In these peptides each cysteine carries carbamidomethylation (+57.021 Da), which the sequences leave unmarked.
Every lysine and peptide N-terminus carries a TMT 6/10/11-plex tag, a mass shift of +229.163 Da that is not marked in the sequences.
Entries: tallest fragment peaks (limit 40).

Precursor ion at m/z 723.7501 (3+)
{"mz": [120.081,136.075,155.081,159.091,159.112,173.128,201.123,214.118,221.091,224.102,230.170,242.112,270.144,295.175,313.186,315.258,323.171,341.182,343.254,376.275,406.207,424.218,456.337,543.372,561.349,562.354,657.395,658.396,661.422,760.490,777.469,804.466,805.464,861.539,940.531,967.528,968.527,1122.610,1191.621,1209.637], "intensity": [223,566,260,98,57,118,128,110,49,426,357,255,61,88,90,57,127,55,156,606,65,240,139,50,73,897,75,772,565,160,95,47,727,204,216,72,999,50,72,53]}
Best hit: LISDFYPGSVTVVWK, probability 0.99
Mods: only the fixed ones
Molecular formula: C99[13C]8H163N19[15N]2O26
Mass error: -0.1 ppm
Intensity explained: 88%
Cleavages seen: 13 of 14
Specificity: one end was not made by the enzyme
Peak assignments:
120.081 → Imm-F
136.075 → Imm-Y
155.081 → internal-PG
159.091 → Imm-W
173.128 → internal-IS-CO
201.123 → internal-IS
224.102 → internal-PGS-H2O
230.170 → whole tag
242.112 → internal-PGS
315.258 → a1+
341.182 → internal-PGSV
343.254 → b1+
376.275 → y1+
456.337 → b2+
543.372 → b3+
562.354 → y2+
658.396 → b4+
661.422 → y3+
760.490 → y4+
777.469 → a5+
805.464 → b5+
861.539 → y5+
940.531 → a6+
968.527 → b6+
1122.610 → b8+
1191.621 → b9-H2O+
1209.637 → b9+

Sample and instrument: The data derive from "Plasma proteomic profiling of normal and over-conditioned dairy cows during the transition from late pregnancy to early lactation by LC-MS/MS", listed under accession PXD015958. Taxonomy: Bos taurus. Recorded for this sample: strain: Holstein; material: blood plasma. Cleaved with trypsin. Data were collected on Q Exactive Plus.